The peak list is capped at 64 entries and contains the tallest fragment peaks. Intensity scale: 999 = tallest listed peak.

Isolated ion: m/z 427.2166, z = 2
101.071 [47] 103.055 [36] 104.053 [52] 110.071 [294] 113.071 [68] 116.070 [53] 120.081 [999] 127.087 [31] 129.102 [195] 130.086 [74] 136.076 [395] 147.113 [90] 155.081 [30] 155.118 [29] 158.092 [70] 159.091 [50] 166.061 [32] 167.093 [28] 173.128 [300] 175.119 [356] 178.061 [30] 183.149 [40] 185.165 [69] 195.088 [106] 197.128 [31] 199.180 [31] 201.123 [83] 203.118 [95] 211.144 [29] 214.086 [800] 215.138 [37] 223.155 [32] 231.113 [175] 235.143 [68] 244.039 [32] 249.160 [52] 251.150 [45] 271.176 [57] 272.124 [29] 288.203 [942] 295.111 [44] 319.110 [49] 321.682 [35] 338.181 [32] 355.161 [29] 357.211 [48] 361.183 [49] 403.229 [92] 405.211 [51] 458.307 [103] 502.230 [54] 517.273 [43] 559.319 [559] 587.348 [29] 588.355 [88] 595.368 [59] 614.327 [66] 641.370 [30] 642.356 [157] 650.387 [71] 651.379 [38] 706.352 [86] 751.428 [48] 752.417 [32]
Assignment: FM(ox)GVDIR
Confidence: near certain
Chemical formula: C37H60N10O11S | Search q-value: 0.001 | Order taken from the database: G3-V4
Peaks accounted for:
101.071 [47] [?] 103.055 [36] [?] 104.053 [52] [immonium M] 110.071 [294] [?] 113.071 [68] [?] 116.070 [53] [?] 120.081 [999] [immonium F] 127.087 [31] [?] 129.102 [195] [?] 130.086 [74] [?] 136.076 [395] [?] 147.113 [90] [?] 155.081 [30] [?] 155.118 [29] [?] 158.092 [70] [y1-NH3+] 159.091 [50] [?] 166.061 [32] [?] 167.093 [28] [?] 173.128 [300] [?] 175.119 [356] [y1+] 178.061 [30] [?] 183.149 [40] [?] 185.165 [69] [?] 195.088 [106] [?] 197.128 [31] [?] 199.180 [31] [?] 201.123 [83] [?] 203.118 [95] [?] 211.144 [29] [?] 214.086 [800] [?] 215.138 [37] [?] 223.155 [32] [?] 231.113 [175] [b2-CH4SO+] 235.143 [68] [?] 244.039 [32] [?] 249.160 [52] [?] 251.150 [45] [?] 271.176 [57] [y2-NH3+] 272.124 [29] [internal GVD] 288.203 [942] [y2+] 295.111 [44] [b2+] 319.110 [49] [?] 321.682 [35] [?] 338.181 [32] [?] 355.161 [29] [?] 357.211 [48] [?] 361.183 [49] [?] 403.229 [92] [y3+] 405.211 [51] [?] 458.307 [103] [?] 502.230 [54] [b5-CH4SO+] 517.273 [43] [?] 559.319 [559] [y5+] 587.348 [29] [?] 588.355 [88] [?] 595.368 [59] [?] 614.327 [66] [?] 641.370 [30] [?] 642.356 [157] [y6-CH4SO+] 650.387 [71] [?] 651.379 [38] [?] 706.352 [86] [y6+] 751.428 [48] [?] 752.417 [32] [?]

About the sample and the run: Experimental condition: organism: Halichondria panicea; material: dissociated sponge cells. Digestion of the proteins employed trypsin. Fragmentation: HCD; instrument: Q Exactive Plus.